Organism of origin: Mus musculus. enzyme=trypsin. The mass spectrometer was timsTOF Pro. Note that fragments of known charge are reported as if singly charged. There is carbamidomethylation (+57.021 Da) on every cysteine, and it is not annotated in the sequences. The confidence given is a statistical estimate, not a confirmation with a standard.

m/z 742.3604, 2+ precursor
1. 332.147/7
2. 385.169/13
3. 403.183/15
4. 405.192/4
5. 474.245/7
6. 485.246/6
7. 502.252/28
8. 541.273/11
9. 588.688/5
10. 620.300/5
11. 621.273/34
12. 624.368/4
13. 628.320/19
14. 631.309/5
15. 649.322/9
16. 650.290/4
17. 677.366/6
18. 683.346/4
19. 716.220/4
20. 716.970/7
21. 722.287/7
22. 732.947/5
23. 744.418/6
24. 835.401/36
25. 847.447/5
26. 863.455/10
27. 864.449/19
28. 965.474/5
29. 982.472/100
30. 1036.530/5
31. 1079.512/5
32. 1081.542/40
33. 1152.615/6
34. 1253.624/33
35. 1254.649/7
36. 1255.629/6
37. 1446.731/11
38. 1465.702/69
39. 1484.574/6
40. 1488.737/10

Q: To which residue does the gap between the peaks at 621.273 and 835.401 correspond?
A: A residue mass of 214.132, that of lysine (K) with hydroxyisobutyrylation, matches the observed gap of 214.128.

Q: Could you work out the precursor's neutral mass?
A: 1482.706 Da, the result of (m/z minus 1.00728) times 2.

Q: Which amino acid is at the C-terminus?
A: Lysine, i.e. K.

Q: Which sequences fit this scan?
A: TETAVFK(hib)SEEEK [90%]

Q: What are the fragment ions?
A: b(3) (332.147); b(4)-H2O (385.169); b(4) (403.183); y(3) (405.192); b(5) (502.252); y(8)^2+ (541.273); y(5) (621.273); b(6)-H2O (631.309); b(6) (649.322); y(6) (835.401); b(7) (863.455); y(7) (982.472); y(8) (1081.542); y(10) (1253.624)

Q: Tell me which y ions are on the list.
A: y3, y5, y6, y7, y8 and y10.

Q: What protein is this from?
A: Serine/threonine-protein phosphatase 6 regulatory subunit 3 (Ppp6r3, Q922D4), residues 781 to 792.